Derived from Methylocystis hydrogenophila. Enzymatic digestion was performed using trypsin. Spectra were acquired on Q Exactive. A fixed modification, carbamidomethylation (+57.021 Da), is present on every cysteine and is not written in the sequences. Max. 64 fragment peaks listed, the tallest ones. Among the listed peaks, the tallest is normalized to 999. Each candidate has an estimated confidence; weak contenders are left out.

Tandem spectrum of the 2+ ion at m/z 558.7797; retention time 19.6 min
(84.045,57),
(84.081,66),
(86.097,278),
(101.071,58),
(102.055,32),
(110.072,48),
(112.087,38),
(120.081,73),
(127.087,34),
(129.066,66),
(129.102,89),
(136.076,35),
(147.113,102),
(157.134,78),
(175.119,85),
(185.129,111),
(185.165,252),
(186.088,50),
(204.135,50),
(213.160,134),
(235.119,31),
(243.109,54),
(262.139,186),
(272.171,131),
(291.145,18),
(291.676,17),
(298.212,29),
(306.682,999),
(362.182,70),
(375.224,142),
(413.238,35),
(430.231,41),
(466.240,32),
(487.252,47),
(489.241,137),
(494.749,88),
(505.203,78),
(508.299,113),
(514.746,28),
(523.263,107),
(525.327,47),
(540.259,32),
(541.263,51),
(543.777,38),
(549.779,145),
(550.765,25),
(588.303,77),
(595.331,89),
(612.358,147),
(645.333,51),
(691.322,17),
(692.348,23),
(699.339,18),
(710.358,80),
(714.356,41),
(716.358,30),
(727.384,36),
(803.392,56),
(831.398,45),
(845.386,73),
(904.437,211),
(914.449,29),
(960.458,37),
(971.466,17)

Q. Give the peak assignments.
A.
306.682: y(5)^2
612.358: y(5)
549.779: precursor-H2O^2
272.171: y(2)
508.299: y(4)-NH3
523.263: y(10)^2
595.331: y(5)-NH3
494.749: y(9)^2
175.119: y(1)
710.358: y(6)-NH3
505.203: b(6)
120.081: Imm-F
845.386: b(9)
129.066: b(2)
101.071: a(2)
243.109: b(4)
186.088: b(3)
525.327: y(4)
112.087: Imm-R-NH3
727.384: y(6)
466.240: y(8)^2
914.449: y(8)-NH3
514.746: y(10)-NH3^2
971.466: y(9)-NH3

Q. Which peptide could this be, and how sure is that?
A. AGGGFDSPRPR
Estimated probability: 0.99

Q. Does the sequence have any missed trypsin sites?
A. Zero missed sites.

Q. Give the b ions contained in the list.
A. b2, b3, b4, b6 and b9.

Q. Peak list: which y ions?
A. y1, y2, y4, y5, y6, y8, y9 and y10.

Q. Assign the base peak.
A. Identity of m/z 306.682: y(5)^2 - the last 5 residues (SPRPR), charge 2+.